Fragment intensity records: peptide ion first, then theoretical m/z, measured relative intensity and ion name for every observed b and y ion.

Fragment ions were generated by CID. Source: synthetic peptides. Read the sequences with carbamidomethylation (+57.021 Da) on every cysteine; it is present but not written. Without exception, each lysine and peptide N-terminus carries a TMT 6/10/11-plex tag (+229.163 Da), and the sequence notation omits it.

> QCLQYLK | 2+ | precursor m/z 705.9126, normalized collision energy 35
358.229 45 b(1)+
376.276 83 y(1)+
489.360 61 y(2)+
518.259 52 b(2)+
631.344 49 b(3)+
652.423 82 y(3)+
759.402 85 b(4)+
780.482 60 y(4)+
893.566 41 y(5)+
922.465 72 b(5)+
1035.549 67 b(6)+
1053.596 100 y(6)+

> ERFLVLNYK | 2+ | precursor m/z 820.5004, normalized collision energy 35
359.213 7 b(1)+
376.276 24 y(1)+
515.314 15 b(2)+
539.339 22 y(2)+
551.335 5 b(7)++
632.866 13 b(8)++
641.398 100 y(8)++
653.382 24 y(3)+
662.382 4 b(3)+
766.466 32 y(4)+
775.466 7 b(4)+
865.534 14 y(5)+
874.535 15 b(5)+
978.619 12 y(6)+
987.619 17 b(6)+
1101.662 16 b(7)+
1125.687 30 y(7)+
1264.725 18 b(8)+
1281.788 7 y(8)+

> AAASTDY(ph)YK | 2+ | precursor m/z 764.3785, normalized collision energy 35
301.207 4 b(1)+
372.244 5 b(2)+
376.276 10 y(1)+
443.282 9 b(3)+
530.314 3 b(4)+
539.339 2 y(2)+
631.361 2 b(5)+
746.388 100 b(6)+
782.369 14 y(3)+
897.396 3 y(4)+
989.418 2 b(7)+
998.443 4 y(5)+
1085.475 9 y(6)+
1152.481 4 b(8)+
1156.512 5 y(7)+
1227.550 3 y(8)+

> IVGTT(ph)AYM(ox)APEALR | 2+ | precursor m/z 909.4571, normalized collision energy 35
288.203 1 y(2)+
343.254 36 b(1)+
359.240 12 y(3)+
442.323 30 b(2)+
483.739 2 y(8)++
499.344 16 b(3)+
585.336 31 y(5)+
600.392 20 b(4)+
656.373 28 y(6)+
688.799 7 y(12)++
738.334 17 y(13)++
781.406 8 b(5)+
803.408 34 y(7)+
852.443 25 b(6)+
966.471 29 y(8)+
1015.506 29 b(7)+
1037.508 100 y(9)+
1162.542 13 b(8)+
1218.522 16 y(10)+
1233.579 15 b(9)+
1319.570 3 y(11)+
1376.592 24 y(12)+
1459.674 6 b(11)+
1475.660 16 y(13)+
1530.711 3 b(12)+
1643.795 10 b(13)+

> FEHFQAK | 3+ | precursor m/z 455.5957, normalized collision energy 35
288.189 3 y(3)++
322.174 68 b(3)++
361.724 20 y(4)++
376.276 38 y(1)+
377.239 8 b(1)+
395.708 38 b(4)++
430.253 4 y(5)++
447.313 87 y(2)+
459.737 26 b(5)++
495.256 18 b(6)++
506.281 32 b(2)+
575.371 63 y(3)+
643.340 100 b(3)+
722.440 9 y(4)+
790.409 14 b(4)+

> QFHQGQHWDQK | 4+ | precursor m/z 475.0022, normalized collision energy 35
252.671 2 y(2)++
310.184 2 y(3)++
321.682 18 b(3)++
358.229 8 b(1)+
364.856 7 b(7)+++
376.276 29 y(1)+
385.711 24 b(4)++
403.224 23 y(4)++
414.222 8 b(5)++
419.218 4 y(8)+++
426.883 36 b(8)+++
464.904 1 y(9)+++
478.251 6 b(6)++
504.334 51 y(2)+
505.297 35 b(2)+
507.911 20 b(10)+++
513.927 7 y(10)+++
535.783 1 y(6)++
546.780 71 b(7)++
564.293 36 y(7)++
619.361 100 y(3)+
628.323 14 y(8)++
639.820 3 b(8)++
642.356 19 b(3)+
696.852 2 y(9)++
697.334 12 b(9)++
770.415 2 b(4)+
805.441 6 y(4)+
827.436 1 b(5)+
955.495 6 b(6)+

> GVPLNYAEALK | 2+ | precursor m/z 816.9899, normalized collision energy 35
287.192 20 b(1)+
376.276 17 y(1)+
386.260 41 b(2)+
483.313 2 b(3)+
489.360 11 y(2)+
560.397 22 y(3)+
596.397 6 b(4)+
624.363 3 y(9)++
673.898 2 y(10)++
689.440 15 y(4)+
710.440 14 b(5)+
760.477 21 y(5)+
873.503 10 b(6)+
923.540 14 y(6)+
944.540 7 b(7)+
1037.583 13 y(7)+
1073.583 15 b(8)+
1144.620 10 b(9)+
1150.667 3 y(8)+
1247.720 100 y(9)+
1257.704 11 b(10)+
1346.788 2 y(10)+

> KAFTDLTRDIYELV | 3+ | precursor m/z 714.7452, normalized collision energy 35
231.170 1 y(2)+
294.218 3 b(1)++
329.736 3 b(2)++
403.270 4 b(3)++
453.794 3 b(4)++
511.308 27 b(5)++
567.850 4 b(6)++
587.428 1 b(1)+
618.827 3 y(10)++
658.465 3 b(2)+
669.351 4 y(11)++
696.424 7 b(8)++
753.938 16 b(9)++
810.480 11 b(10)++
892.011 21 b(11)++
956.533 100 b(12)++
1008.536 3 y(8)+
1013.075 23 b(13)++
1021.608 4 b(5)+
1121.620 11 y(9)+
1236.647 1 y(10)+
1337.695 1 y(11)+